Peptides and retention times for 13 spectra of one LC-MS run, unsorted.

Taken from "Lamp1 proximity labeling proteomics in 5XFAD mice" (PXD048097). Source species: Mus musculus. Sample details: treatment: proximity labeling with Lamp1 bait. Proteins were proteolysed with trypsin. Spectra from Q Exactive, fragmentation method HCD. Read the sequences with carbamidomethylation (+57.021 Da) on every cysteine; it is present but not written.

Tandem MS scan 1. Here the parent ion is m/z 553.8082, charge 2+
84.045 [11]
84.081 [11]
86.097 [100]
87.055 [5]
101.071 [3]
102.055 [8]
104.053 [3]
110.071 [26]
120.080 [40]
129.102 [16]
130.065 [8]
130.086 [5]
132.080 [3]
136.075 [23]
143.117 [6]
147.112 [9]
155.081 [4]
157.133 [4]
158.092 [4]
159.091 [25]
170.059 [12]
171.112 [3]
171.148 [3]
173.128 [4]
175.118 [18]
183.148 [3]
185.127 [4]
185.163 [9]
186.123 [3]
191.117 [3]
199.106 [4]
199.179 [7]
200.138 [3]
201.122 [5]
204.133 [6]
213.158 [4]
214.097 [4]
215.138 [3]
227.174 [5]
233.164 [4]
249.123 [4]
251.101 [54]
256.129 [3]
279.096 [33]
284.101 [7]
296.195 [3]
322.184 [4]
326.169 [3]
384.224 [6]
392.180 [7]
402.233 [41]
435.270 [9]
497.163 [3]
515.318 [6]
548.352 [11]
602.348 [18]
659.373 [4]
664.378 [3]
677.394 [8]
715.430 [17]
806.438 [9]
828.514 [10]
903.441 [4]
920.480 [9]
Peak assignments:
84.081,imm(K-NH3)
86.097,imm(L/I)
129.102,y1-H2O
130.086,y1-NH3
136.075,imm(Y)
147.112,y1
171.112,int(PT-CO)
173.128,int(LS-CO)
186.123,y2-H2O
199.106,int(PT)
199.179,int(LL-CO)
201.122,int(LS)
204.133,y2
227.174,int(LL)
251.101,a2
256.129,int(PTG)
279.096,b2
384.224,y4-H2O
392.180,b3
402.233,y4
515.318,y5
602.348,y6
715.430,y7
828.514,y8
Best hit: DYLLSLPTGK
Confidence: 0.99
RT: 116.6 min

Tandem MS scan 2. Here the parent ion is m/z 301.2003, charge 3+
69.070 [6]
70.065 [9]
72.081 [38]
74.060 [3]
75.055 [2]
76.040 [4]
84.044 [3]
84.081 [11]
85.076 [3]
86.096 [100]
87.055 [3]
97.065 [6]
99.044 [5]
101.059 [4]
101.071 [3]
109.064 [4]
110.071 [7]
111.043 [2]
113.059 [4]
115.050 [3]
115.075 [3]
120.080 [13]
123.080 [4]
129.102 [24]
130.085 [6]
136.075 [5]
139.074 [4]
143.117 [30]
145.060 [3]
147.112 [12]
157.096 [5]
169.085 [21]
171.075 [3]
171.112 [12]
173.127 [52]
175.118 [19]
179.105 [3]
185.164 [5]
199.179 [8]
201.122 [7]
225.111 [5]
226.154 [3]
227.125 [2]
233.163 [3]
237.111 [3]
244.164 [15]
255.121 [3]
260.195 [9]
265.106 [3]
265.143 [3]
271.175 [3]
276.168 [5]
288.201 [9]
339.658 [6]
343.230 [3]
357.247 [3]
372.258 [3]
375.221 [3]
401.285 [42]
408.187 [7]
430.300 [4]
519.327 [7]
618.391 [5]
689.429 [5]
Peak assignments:
70.065,imm(P)
72.081,imm(V)
74.060,y1++
84.081,imm(K-NH3)
86.096,imm(L/I)
120.080,imm(F)
129.102,y1-H2O
130.085,y1-NH3
147.112,y1
185.164,a2
226.154,y2-H2O
244.164,y2
372.258,y3
519.327,y4
618.391,y5
689.429,y6
Best hit: IVAVFKPK
Confidence: 0.99
RT: 60.1 min

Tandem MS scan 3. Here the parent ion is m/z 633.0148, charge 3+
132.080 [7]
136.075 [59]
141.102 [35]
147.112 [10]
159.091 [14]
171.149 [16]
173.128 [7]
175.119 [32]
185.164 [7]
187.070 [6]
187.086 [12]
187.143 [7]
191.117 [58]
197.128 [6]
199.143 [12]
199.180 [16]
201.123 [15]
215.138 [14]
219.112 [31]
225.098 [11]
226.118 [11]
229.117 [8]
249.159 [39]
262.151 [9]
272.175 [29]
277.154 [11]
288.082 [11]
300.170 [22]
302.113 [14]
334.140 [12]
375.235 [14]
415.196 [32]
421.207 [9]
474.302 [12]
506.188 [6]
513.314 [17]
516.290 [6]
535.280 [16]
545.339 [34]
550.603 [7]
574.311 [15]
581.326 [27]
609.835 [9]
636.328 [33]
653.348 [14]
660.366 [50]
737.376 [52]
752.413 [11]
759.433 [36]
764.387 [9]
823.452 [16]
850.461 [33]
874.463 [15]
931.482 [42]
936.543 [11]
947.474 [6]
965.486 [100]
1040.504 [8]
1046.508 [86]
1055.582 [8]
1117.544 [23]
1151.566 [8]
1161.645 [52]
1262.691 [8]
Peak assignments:
136.075,imm(Y)
175.119,y1
249.159,a2
277.154,b2
421.207,b4
516.290,y4
581.326,y10++
653.348,y5
752.413,y6
823.452,y7
936.543,y8
1161.645,y10
1262.691,y11
Best hit: IYSGTLTPQLAVHNINR
Confidence: 0.99
RT: 96.8 min

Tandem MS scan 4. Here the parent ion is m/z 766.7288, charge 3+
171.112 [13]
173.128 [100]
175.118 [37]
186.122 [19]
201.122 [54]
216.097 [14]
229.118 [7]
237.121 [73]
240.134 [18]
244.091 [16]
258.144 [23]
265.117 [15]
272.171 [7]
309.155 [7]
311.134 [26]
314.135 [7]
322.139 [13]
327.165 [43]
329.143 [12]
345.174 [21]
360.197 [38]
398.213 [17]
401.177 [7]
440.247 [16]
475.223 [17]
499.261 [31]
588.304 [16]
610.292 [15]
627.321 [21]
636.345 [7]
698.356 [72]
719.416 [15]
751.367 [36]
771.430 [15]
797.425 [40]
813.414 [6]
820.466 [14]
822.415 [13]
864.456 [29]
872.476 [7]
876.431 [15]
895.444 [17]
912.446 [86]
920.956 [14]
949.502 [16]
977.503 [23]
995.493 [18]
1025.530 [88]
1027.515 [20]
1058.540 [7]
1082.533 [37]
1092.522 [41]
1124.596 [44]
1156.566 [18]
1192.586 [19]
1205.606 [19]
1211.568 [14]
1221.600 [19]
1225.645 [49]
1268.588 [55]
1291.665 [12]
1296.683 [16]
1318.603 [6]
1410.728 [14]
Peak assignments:
171.112,int(LG)
173.128,a2
201.122,b2
216.097,int(SQ)
229.118,int(LD)
240.134,b3-H2O
258.144,b3
327.165,b4-H2O
345.174,b4
398.213,y4
440.247,b5-H2O
499.261,y5
610.292,y6-NH3
627.321,y6
698.356,y7
797.425,y8
813.414,y17++
912.446,y9
920.956,y19++
977.503,y20++
1025.530,y10
1124.596,y11
1156.566,b13-H2O
1225.645,y12
1296.683,y13
1410.728,y14
Best hit: SLGSLSQGSANATVLDVAQTGGHK
Confidence: 0.99
Looks chimeric with: TYGESMLYLDGQR [z=2] - y1 175.118, b2 265.117, b3 322.139, y3 360.197, y4 475.223, y5 588.304, y6 751.367, y7 864.456, y8 995.493, y10 1211.568, y11 1268.588
RT: 99.5 min

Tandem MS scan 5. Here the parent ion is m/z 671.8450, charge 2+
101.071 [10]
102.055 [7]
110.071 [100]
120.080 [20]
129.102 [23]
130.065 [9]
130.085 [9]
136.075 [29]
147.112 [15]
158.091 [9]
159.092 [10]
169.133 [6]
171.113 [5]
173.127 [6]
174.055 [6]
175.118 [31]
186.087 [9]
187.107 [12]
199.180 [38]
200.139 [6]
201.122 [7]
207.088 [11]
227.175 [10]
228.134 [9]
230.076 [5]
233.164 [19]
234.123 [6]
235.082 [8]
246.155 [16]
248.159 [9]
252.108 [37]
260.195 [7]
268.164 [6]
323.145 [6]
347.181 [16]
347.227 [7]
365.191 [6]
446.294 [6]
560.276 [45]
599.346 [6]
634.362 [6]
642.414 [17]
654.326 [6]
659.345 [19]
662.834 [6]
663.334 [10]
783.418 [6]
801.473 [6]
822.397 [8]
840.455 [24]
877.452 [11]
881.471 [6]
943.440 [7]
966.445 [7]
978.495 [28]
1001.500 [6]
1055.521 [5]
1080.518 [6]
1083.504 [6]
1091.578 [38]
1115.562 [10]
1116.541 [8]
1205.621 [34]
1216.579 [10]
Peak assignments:
101.071,imm(Q)
102.055,imm(E)
110.071,imm(H)
120.080,imm(F)
158.091,y1-NH3
175.118,y1
200.139,int(NL-CO)
228.134,int(NL)
235.082,b2-NH3
246.155,y2
252.108,b2
347.181,b3-H2O
365.191,b3
634.362,y5
662.834,prec-H2O++
663.334,prec-NH3++
877.452,y7
978.495,y8
1091.578,y9
1205.621,y10
Best hit: HNLTNEFLQAR
Confidence: 0.99
RT: 81.2 min

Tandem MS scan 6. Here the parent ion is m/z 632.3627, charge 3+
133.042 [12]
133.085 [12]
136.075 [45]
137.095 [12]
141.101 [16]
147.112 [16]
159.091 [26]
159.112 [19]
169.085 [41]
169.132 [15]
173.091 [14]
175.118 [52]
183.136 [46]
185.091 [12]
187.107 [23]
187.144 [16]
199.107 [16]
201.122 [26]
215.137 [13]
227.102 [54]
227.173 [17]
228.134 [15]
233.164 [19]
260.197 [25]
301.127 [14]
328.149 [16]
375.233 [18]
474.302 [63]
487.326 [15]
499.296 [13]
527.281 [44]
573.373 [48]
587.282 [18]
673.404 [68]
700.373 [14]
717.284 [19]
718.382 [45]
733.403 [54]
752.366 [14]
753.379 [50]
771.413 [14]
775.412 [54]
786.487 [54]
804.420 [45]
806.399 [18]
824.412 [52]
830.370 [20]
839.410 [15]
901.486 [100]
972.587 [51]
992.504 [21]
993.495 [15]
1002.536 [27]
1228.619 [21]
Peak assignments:
147.112,y1
159.091,imm(W)
187.144,y3++
199.107,b2
260.197,y2
487.326,y4
527.281,b5
673.404,y5
753.379,b7
786.487,y6
806.399,b8-H2O
824.412,b8
972.587,y8
992.504,b10-H2O
993.495,b10-NH3
Best hit: TPQLSPEAVSVLWNLLK
Confidence: 0.90
Looks chimeric with: MGVEAVIALLEATPETPACVVSLR [z=4] - y1 175.118, y3 375.233, y4 474.302, y5 573.373, b6 587.282, b7 700.373, y6 733.403, y8 901.486, y9 1002.536
RT: 168.0 min

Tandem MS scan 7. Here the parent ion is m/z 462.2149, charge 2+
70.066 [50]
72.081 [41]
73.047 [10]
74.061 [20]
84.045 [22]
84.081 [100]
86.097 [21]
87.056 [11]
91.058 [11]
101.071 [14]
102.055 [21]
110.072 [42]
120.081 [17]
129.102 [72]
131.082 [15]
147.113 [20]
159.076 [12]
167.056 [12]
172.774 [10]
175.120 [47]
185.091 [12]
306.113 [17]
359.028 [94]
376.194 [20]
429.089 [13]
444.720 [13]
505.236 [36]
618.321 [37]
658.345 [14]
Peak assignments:
74.061,a1
84.045,imm(E-H2O)
86.097,imm(L/I)
87.056,imm(N)
102.055,imm(E)
131.082,a2
159.076,b2
175.120,y1
306.113,b3
376.194,y3
505.236,y4
618.321,y5
Best hit: TGM[Oxidation]IESNR
Confidence: 0.99
RT: 21.8 min

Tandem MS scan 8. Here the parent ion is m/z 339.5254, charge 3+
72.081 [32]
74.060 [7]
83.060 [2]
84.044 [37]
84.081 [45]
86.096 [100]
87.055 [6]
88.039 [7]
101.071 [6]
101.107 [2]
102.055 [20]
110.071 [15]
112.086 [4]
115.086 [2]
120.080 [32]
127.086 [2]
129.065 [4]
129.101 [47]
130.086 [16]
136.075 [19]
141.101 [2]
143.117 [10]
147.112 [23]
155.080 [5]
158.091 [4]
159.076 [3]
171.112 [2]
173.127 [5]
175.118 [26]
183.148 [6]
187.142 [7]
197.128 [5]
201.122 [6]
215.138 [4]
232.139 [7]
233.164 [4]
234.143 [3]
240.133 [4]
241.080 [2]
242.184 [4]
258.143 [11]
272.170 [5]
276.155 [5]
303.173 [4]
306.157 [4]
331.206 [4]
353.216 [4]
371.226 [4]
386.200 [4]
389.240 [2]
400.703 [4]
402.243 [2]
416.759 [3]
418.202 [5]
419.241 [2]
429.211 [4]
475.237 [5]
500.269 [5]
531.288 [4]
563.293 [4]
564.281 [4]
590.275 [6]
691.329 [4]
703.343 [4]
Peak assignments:
74.060,y1++
84.044,imm(E-H2O)
84.081,imm(K-NH3)
86.096,imm(L/I)
101.071,imm(Q)
101.107,a1
102.055,imm(E)
129.101,y1-H2O
130.086,y1-NH3
147.112,y1
242.184,b2
258.143,y2-H2O
276.155,y2
306.157,b5-NH3++
353.216,b3-H2O
371.226,b3
389.240,y3
500.269,b4
Best hit: KLEEQLEK
Confidence: 0.98
RT: 36.1 min

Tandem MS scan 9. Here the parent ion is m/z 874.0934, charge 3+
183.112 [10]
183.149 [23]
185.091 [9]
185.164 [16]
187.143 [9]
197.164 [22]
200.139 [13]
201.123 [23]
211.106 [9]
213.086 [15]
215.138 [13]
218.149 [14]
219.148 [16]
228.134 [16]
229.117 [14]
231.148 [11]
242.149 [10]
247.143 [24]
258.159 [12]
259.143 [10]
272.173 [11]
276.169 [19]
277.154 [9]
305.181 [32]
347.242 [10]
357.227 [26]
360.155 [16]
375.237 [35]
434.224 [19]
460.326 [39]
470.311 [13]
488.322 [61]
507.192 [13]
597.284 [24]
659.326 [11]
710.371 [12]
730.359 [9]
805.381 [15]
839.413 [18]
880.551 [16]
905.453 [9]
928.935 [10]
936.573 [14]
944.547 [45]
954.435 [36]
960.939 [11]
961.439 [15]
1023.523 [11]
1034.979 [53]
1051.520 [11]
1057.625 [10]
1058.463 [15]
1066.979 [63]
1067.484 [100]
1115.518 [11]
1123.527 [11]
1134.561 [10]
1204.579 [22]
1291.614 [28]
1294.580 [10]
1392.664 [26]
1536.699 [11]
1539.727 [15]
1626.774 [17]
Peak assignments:
185.091,int(PD-CO)
200.139,y2-H2O
201.123,y2-NH3
213.086,int(PD)
218.149,y2
219.148,int(FV-CO)
229.117,int(ID)
247.143,int(FV)
258.159,b2-H2O
259.143,b2-NH3
276.169,b2
277.154,int(LY)
305.181,y3
347.242,a3
357.227,b3-H2O
360.155,int(PDF)
375.237,b3
434.224,y4
460.326,a4
470.311,b4-H2O
488.322,b4
507.192,int(PDFM[Oxidation])
597.284,y5
710.371,y6
805.381,y14-NH3++
839.413,y7
928.935,y16-CH4SO++
954.435,y8
960.939,y16++
961.439,y16++ isotope
1034.979,y18-CH4SO++
1058.463,y18-NH3++
1066.979,y18++
1067.484,y18++ isotope
1123.527,y19++
1204.579,y10
1291.614,y11
1392.664,y12
1536.699,b13-NH3
1539.727,y13
1626.774,y14
Best hit: KFVIPDFM[Oxidation]SFTSHIDELYESAK
Confidence: 0.99
RT: 158.7 min

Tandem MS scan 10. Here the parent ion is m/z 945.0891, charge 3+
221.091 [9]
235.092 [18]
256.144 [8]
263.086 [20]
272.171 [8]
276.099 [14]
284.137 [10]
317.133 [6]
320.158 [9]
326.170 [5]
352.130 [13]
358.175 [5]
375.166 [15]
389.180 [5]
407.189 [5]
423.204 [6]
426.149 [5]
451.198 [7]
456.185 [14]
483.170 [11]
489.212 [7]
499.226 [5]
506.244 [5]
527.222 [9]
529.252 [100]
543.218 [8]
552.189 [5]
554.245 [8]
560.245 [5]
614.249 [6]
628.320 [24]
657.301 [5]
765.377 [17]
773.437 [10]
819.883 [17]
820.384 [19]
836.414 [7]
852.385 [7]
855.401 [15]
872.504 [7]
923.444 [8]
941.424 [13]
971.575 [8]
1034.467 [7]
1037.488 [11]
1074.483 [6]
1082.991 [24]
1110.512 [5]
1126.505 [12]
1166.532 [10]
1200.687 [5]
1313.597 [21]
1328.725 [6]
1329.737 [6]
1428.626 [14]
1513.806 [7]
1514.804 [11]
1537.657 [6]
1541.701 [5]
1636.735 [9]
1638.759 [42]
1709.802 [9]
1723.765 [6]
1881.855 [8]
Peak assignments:
221.091,int(YG)
235.092,a2
256.144,int(PW-CO)
263.086,b2
272.171,y2
284.137,int(PW)
320.158,int(YGV)
326.170,int(PID)
352.130,int(MYG)
407.189,int(YGVS)
426.149,b3
451.198,int(MYGV)
456.185,int(PWGD)
483.170,b4
527.222,int(PWGDA)
529.252,y4
628.320,y5
657.301,y11++
765.377,y6
819.883,y14++
820.384,y14++ isotope
836.414,y7
855.401,y15++
923.444,y8
941.424,y17++
1034.467,y18++
1037.488,y9
1074.483,y19-NH3++
1082.991,y19++
1126.505,y20++
1166.532,y10
1313.597,y11
1428.626,y12
1541.701,y13
1638.759,y14
1709.802,y15
1881.855,y17
Best hit: MMYGVSPWGDAPIDFENSAHVPCPR
Confidence: 0.99
Looks chimeric with: M[Oxidation]QVNAEEVVVGDLVEIK [z=2] - b2 276.099, b3 375.166, b4 489.212, b5 560.245, y7 773.437, y8 872.504, y9 971.575, y12 1328.725, y14 1513.806
RT: 142.6 min

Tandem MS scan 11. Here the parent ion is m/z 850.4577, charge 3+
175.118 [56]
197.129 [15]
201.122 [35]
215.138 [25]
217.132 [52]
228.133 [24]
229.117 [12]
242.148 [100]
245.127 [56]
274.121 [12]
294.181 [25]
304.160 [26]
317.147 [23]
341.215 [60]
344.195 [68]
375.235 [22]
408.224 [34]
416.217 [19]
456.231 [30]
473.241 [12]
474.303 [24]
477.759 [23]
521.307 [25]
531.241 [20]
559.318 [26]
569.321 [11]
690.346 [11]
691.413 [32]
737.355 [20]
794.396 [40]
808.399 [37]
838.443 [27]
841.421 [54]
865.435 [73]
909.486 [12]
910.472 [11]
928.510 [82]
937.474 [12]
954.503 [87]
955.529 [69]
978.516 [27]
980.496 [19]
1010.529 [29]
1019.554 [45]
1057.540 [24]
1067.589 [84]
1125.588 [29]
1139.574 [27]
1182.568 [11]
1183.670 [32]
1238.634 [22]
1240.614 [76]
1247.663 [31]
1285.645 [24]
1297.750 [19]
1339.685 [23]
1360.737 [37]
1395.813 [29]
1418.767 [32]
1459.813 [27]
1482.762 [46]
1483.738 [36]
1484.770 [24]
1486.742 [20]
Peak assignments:
294.181,y2
344.195,int(PFV)
408.224,y3
473.241,int(PFVE)
477.759,b8++
521.307,y4
691.413,y6
838.443,y7
841.421,b7
909.486,y8
937.474,b8-NH3
954.503,b8
1010.529,y9
1067.589,b9
1139.574,y10
1238.634,y11
1418.767,y13-CH4SO
1482.762,y13
Best hit: KLEQPMNLIPFVETAM[Oxidation]GLLNFK
Confidence: 0.99
Looks chimeric with: IQVIDISM[Oxidation]ILAEAIR [z=2] - y1 175.118, b2 242.148, b3 341.215, y5 559.318, y9 1019.554, y11 1247.663, y13 1459.813
RT: 167.7 min

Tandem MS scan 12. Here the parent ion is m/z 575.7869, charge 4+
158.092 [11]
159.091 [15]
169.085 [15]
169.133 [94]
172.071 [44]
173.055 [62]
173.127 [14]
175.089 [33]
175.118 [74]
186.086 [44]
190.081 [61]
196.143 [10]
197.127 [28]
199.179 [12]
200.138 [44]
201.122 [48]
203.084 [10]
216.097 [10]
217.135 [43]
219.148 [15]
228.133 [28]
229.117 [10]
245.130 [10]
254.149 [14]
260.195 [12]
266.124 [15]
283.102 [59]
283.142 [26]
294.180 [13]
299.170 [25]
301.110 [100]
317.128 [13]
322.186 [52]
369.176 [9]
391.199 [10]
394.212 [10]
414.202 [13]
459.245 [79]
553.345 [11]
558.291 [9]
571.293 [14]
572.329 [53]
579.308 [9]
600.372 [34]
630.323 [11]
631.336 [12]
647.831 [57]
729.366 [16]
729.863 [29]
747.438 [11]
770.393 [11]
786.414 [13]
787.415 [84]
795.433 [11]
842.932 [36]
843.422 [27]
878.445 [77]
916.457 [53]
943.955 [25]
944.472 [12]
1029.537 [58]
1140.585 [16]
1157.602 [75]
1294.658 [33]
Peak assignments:
158.092,y1-NH3
173.055,b2
175.089,int(MA-CO)
175.118,y1
186.086,int(GQ)
200.138,int(NL-CO)
203.084,int(MA)
216.097,int(SQ)
217.135,int(LM-CO)
228.133,int(NL)
245.130,int(LM)
266.124,int(HQ)
283.102,b3-H2O
299.170,int(GQL)
301.110,b3
317.128,int(MAN)
322.186,y2
391.199,int(NLY)
394.212,y6++
414.202,b4
459.245,y3
572.329,y4
579.308,y9++
647.831,y10++
729.366,y11++
770.393,y6-NH3
787.415,y6
842.932,y13++
878.445,y14++
916.457,y7
943.955,y15++
1029.537,y8
1140.585,y9-NH3
1157.602,y9
1294.658,y10
Best hit: DGQLMANLYHQLESQLHFR
Confidence: 0.99
RT: 159.2 min

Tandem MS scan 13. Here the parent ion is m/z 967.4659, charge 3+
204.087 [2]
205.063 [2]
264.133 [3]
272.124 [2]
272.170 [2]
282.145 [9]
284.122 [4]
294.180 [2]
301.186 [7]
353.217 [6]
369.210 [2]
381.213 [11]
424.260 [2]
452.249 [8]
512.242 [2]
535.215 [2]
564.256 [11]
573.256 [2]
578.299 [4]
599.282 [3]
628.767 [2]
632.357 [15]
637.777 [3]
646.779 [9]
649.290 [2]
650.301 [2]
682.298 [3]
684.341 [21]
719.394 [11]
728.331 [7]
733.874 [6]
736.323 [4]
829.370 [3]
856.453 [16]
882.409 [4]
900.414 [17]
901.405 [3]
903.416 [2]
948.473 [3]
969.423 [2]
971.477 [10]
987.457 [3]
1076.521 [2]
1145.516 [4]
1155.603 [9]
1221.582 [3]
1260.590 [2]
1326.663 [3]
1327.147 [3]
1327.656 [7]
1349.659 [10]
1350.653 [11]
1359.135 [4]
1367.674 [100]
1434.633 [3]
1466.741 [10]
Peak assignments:
205.063,int(GM[Oxidation])
264.133,b3-H2O
272.124,int(SPS)
282.145,b3
284.122,int(PDA)
294.180,int(PPV)
353.217,a4
381.213,b4
452.249,b5
578.299,y11++
599.282,b6
632.357,y6
649.290,int(PDALDH)
684.341,y13++
719.394,y7
728.331,b7
733.874,y14++
829.370,b8
856.453,y8
882.409,b9-H2O
900.414,b9
948.473,y19-H2O++
969.423,b10-H2O
971.477,y9
987.457,b10
1145.516,b12
1155.603,y11
1260.590,y25++
1349.659,y13-H2O
1350.653,y13-NH3
1367.674,y13
1434.633,b15
1466.741,y14
Best hit: SPPVAM[Oxidation]ETASTGM[Oxidation]AAVPDALDHSPSSTLK
Confidence: 0.90
RT: 91.6 min